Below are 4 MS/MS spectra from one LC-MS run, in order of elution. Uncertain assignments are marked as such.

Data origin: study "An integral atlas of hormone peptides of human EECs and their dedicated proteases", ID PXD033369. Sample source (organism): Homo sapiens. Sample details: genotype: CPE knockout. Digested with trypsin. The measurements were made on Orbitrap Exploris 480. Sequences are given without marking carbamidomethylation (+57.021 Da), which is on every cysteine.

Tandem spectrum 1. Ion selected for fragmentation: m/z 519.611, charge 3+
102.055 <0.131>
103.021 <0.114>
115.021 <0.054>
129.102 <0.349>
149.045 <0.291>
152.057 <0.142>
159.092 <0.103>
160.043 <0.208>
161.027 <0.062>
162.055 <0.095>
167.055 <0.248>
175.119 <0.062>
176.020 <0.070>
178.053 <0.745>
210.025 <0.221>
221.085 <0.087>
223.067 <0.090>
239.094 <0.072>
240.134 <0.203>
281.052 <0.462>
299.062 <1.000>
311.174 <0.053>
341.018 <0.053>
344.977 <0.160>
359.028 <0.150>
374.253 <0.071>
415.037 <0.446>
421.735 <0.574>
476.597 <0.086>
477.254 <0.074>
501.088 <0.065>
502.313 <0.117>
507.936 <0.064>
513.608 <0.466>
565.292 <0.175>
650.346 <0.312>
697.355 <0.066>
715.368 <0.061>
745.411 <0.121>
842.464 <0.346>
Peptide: EKGLSAEPGWQAKR - secure, 99%
Calculated mass: 1555.8107 Da | Explained intensity: 36% | Observed mass: 1555.811 Da
Fragment annotation: 421.735 is y(7)++ | 513.608 is p-H2O+++ | 842.464 is y(7)+ | 650.346 is y(12)++ | 240.134 is b(2)-H2O+ | 565.292 is y(10)++ | 102.055 is a(1)+ | 745.411 is y(6)+ | 502.313 is y(4)+ | 159.092 is Imm-W | 476.597 is y(13)+++ | 477.254 is y(8)-H2O++ | 374.253 is y(3)+ | 697.355 is b(7)-H2O+ | 175.119 is y(1)+ | 715.368 is b(7)+

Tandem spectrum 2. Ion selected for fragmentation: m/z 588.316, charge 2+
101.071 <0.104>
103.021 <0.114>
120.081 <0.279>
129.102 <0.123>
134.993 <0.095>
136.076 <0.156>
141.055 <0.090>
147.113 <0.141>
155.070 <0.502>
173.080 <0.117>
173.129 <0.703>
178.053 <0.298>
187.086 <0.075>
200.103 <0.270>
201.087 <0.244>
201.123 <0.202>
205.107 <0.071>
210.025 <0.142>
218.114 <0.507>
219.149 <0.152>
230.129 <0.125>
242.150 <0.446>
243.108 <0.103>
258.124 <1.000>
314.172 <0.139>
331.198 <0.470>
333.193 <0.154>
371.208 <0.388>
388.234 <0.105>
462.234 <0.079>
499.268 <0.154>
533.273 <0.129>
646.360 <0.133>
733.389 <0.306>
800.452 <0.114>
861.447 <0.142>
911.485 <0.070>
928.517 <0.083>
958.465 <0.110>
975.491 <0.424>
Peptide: SLNQSLAEWK - probable, 90%
Calculated mass: 1174.5982 Da | Explained intensity: 32% | Observed mass: 1174.617 Da
Fragment annotation: 173.129 is a(2)+ | 975.491 is y(8)+ | 733.389 is y(6)+ | 201.123 is b(2)+ | 333.193 is y(2)+ | 861.447 is y(7)+ | 147.113 is y(1)+ | 314.172 is internal-LAE | 646.360 is y(5)+ | 533.273 is y(4)+ | 129.102 is y(1)-H2O+ | 958.465 is y(8)-NH3+ | 101.071 is Imm-Q | 462.234 is y(3)+

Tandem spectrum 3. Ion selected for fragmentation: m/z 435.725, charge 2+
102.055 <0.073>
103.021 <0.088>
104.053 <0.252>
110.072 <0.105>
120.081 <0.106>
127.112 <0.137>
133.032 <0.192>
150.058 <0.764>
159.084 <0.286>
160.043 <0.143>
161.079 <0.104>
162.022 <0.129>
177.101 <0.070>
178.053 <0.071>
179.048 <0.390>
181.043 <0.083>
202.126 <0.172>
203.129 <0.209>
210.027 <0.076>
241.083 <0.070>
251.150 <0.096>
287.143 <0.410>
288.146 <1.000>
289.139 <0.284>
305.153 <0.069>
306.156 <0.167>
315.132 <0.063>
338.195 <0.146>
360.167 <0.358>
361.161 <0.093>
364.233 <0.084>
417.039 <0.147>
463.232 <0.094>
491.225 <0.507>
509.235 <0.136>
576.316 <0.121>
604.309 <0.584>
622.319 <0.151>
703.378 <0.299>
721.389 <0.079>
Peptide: EELHSQK - uncertain, 60%; alternatively something else - uncertain, 40%
Observed mass: 869.435 Da
Fragment annotation: 491.225 is b(4)-H2O+ | 509.235 is b(4)+ | 110.072 is Imm-H | 102.055 is a(1)+ | 241.083 is b(2)-H2O+

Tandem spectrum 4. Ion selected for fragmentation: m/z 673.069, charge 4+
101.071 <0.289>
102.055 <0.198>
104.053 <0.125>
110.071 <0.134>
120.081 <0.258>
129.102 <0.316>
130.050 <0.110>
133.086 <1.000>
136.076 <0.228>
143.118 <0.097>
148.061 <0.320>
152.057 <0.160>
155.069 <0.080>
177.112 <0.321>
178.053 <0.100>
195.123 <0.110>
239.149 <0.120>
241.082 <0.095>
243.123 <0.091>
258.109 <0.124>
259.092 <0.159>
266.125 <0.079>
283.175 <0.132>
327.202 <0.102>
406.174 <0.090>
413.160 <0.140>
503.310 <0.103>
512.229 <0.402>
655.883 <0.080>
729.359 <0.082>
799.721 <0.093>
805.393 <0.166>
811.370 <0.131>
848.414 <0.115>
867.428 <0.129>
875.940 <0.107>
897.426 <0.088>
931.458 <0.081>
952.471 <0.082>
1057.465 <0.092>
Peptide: AGHM[Oxidation]VPSDQGDMALKMMRLVTQQE - probable, 90%
Calculated mass: 2688.2492 Da | Explained intensity: 39% | Observed mass: 2688.247 Da
Fragment annotation: 512.229 is b(5)+ | 148.061 is y(1)+ | 101.071 is a(2)+ | 102.055 is Imm-E | 805.393 is b(22)+++ | 259.092 is y(2)-NH3+ | 413.160 is b(4)+ | 110.071 is Imm-H | 867.428 is y(15)-NH3++ | 104.053 is Imm-M | 258.109 is y(2)-H2O+ | 130.050 is y(1)-H2O+ | 875.940 is y(15)++ | 406.174 is b(8)++ | 931.458 is y(16)-NH3++ | 266.125 is b(3)+